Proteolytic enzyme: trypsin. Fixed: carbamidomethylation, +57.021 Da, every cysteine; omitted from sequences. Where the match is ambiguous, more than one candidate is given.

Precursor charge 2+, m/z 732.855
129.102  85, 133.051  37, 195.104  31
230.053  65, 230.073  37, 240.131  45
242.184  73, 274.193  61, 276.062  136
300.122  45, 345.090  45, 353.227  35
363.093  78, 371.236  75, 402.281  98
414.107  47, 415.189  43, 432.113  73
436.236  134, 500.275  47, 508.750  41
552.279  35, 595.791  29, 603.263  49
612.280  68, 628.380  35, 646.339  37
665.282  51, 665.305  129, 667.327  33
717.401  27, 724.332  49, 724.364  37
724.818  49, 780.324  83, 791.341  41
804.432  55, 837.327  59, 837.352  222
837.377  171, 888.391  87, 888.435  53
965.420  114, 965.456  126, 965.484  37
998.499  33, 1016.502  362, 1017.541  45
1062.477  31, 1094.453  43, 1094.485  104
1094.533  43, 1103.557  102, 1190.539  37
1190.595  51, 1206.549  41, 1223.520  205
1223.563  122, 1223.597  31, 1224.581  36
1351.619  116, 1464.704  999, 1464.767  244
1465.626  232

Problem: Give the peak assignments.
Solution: y3+ 436.236; y5+ 665.305; y6+ 780.324; y7+ 837.352; y8+ 965.456; y9+ 1094.485; y10+ 1223.520; y10++ 612.280; y11+ 1351.619; b2+ 242.184; b3+ 371.236; b4+ 500.275; b5+ 628.380; y10-H2O++ 603.263; b3-H2O+ 353.227; precursor-NH3++ 724.332

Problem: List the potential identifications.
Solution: LKEEKGDNDNFR, confident

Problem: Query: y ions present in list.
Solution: y3, y5, y6, y7, y8, y9, y10 and y11.